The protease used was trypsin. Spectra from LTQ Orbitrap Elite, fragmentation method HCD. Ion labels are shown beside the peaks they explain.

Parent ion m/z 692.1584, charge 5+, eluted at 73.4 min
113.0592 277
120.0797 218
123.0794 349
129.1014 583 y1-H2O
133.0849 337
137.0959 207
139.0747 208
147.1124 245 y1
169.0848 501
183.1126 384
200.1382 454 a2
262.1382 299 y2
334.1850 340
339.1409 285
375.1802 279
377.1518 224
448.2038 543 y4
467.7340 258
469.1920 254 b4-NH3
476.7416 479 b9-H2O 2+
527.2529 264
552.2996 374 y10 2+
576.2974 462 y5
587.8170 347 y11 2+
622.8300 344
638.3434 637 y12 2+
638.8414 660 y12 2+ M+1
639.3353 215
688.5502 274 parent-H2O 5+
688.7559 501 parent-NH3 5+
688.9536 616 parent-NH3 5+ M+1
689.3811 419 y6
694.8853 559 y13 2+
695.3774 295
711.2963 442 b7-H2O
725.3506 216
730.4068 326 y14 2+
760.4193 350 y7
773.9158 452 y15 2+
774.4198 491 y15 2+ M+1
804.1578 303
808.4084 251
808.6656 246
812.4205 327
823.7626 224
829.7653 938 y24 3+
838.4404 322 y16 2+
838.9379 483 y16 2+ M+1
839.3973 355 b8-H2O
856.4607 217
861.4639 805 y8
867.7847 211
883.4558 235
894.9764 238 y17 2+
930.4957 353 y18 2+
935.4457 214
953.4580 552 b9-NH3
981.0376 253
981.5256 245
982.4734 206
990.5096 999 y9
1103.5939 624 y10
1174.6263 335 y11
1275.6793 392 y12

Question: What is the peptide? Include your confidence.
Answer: {"QVEEAGDKLPADDKTAIESALTALETALKGEDK": "confident, 99%"}

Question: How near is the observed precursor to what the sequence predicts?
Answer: Calculated m/z 692.1577 implies an error of +1.1 ppm.